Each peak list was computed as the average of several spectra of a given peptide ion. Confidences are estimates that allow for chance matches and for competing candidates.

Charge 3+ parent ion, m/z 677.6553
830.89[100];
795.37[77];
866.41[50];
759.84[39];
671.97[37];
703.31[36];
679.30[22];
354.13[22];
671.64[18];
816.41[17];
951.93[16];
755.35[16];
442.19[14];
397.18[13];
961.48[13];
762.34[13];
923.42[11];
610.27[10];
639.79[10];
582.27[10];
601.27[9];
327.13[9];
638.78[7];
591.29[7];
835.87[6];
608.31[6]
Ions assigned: 354.13 b5-17; 442.19 b6; 608.31 b8-18; 638.78 y11^2; 671.64 precursor-18^3; 671.97 precursor-17^3; 703.31 y12^2; 755.35 b9; 759.84 y13^2; 762.34 y6; 795.37 y14^2; 830.89 y15^2; 866.41 y16^2; 923.42 y17^2; 951.93 y18^2; 961.48 y8
Proposed peptide: GAGNAAALEDAEAKEEEEVK, probability 99%
Elemental formula: C83H135N23O36; Monoisotopic mass: 2029.9440 Da; Residues whose order the peaks leave open: G1-A2, D10-E12, A13-K14, E15-K20

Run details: Sample from Zea mays. The spectra were recorded with CID fragmentation.